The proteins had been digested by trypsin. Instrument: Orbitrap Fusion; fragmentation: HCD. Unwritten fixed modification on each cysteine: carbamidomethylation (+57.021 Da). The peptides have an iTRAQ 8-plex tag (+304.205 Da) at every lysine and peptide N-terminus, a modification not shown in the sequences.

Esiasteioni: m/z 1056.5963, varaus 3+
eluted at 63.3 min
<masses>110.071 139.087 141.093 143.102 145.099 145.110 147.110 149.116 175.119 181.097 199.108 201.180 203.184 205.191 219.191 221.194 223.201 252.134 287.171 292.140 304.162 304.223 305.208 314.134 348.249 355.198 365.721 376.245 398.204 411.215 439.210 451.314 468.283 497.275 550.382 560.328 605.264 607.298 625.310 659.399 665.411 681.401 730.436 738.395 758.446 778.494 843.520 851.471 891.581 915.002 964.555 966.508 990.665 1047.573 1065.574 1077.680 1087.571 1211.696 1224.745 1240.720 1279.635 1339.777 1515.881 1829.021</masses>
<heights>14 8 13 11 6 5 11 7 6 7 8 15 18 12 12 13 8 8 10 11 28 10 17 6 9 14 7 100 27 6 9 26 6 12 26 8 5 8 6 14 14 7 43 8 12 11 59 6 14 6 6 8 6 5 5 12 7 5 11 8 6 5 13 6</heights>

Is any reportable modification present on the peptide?
No, there is none to report.

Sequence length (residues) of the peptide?
Length: 25 residues.

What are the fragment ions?
376.25 [b1] | 843.52 [b6] | 730.44 [b5] | 398.20 [int(PTAQ)] | 550.38 [y2] | 451.31 [y1] | 891.58 [y5] | 665.41 [y3] | 355.20 [int(PSVA)] | 110.07 [imm(H)] | 659.40 [b4] | 1515.88 [y11] | 1077.68 [y7] | 758.45 [y11^2] | 778.49 [y4] | 292.14 [int(PGH)] | 1224.75 [y8] | 348.25 [a1] | 439.21 [int(PGHF)] | 1240.72 [b10] | 199.11 [int(PT)] | 560.33 [b3] | 181.10 [int(PT-H2O)] | 681.40 [y9^2] | 915.00 [y14^2] | 625.31 [int(PGHFSV)] | 468.28 [int(PSVAL)] | 314.13 [int(PTD)] | 1829.02 [y14] | 990.67 [y6] | 964.56 [y15^2] | 1339.78 [b11] | 605.26 [int(PTDPGH)]

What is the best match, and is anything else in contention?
{"APSVALPTAQVPTDPGHFSVLLDVK": "99%"}

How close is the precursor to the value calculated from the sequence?
Calc. m/z 1056.6023, error -5.7 ppm.